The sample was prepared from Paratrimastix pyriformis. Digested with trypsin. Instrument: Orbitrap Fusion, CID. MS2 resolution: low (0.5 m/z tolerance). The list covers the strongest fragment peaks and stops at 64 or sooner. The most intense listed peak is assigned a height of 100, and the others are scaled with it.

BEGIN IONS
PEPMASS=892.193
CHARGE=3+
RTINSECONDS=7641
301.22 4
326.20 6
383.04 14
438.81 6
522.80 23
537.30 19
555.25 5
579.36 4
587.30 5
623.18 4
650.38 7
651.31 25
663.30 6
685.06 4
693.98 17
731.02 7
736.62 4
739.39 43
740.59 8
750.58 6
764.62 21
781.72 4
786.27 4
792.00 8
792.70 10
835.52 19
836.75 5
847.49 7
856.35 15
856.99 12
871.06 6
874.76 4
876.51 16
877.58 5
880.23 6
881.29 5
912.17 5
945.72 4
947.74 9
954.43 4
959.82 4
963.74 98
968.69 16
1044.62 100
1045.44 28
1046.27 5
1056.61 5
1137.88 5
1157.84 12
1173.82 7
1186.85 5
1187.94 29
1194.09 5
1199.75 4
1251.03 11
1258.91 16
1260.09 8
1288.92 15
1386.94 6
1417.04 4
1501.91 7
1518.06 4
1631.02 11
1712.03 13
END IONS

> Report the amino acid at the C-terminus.
Residue: arginine (R).

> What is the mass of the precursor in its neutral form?
A neutral mass of 2673.557 Da follows from (m/z − 1.00728) × 3.

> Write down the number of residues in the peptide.
24 residues long.

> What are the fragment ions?
mz,ion
739.39,y6
876.51,y7
438.81,y7²⁺
947.74,y8
1044.62,y9
522.80,y9²⁺
1157.84,y10
579.36,y10²⁺
1258.91,y11
1386.94,y13
693.98,y13²⁺
1501.91,y14
1712.03,y16
856.99,y16²⁺
1187.94,y23²⁺
301.22,b1
651.31,b5
764.62,b6
383.04,b6²⁺
835.52,b7
963.74,b8
1173.82,b10
1288.92,b11
1417.04,b13
1518.06,b14
1631.02,b15
968.69,b18²⁺
1137.88,b21²⁺
1251.03,b23²⁺
685.06,y13-H2O²⁺
945.72,b8-H2O
750.58,b14-H2O²⁺
736.62,a6
740.59,y6+i
877.58,y7+i
1045.44,y9+i
1260.09,y11+i

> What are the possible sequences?
[TMT6plex]-APPGVIAQPIDGATLPAHPLQLIR (confident, 99%)

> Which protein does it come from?
Carboxylesterase family protein (PAPYR_9605, A0ABQ8U7Z7), residues 350 to 373.

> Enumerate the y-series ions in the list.
y6, y7, y8, y9, y10, y11, y13, y14, y16 and y23.